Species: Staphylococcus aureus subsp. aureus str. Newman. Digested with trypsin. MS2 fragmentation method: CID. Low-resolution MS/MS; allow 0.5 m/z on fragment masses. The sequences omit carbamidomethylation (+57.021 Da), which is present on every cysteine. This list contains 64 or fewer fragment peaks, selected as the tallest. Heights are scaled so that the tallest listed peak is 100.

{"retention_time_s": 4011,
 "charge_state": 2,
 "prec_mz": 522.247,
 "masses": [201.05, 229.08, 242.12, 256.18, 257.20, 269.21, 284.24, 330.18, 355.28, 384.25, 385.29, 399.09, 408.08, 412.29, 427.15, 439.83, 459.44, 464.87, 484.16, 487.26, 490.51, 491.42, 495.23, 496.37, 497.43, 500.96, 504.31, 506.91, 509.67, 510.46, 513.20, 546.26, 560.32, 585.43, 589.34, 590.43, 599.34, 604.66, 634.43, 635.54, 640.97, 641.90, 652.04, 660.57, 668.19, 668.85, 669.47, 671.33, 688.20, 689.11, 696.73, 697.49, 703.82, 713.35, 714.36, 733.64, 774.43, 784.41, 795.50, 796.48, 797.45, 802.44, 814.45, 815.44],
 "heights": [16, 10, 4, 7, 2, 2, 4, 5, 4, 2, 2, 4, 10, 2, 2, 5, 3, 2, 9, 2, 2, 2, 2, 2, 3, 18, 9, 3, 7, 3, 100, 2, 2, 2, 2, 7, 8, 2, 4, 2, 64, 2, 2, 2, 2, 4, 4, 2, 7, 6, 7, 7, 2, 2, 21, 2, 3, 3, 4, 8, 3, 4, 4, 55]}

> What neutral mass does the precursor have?
The m/z less the proton mass (1.00728), all multiplied by 2, is 1042.479 Da.

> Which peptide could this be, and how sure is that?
{"DLTDDELGR(+10)": 0.99}

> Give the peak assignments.
  242.12 y2 +GR(+10)
  355.28 y3 +L
  484.16 y4 +E
  599.34 y5 +D
  714.36 y6 +D
  815.44 y7 +T
  408.08 y7^2
  229.08 b2 +DL
  330.18 b3 +T
  560.32 b5 +DD
  802.44 b7 +EL
  671.33 b6-H2O
  784.41 b7-H2O
  201.05 a2
  513.20 precursor-H2O^2

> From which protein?
Small ribosomal subunit protein uS13 (rpsM, A6QJ68), residues 47 to 55.

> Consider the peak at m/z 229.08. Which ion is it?
Ion b2 is the peak at m/z 229.08: the first 2 residues (DL), charge 1+.

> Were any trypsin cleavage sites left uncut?
No site was missed.

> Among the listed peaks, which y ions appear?
y2, y3, y4, y5, y6 and y7.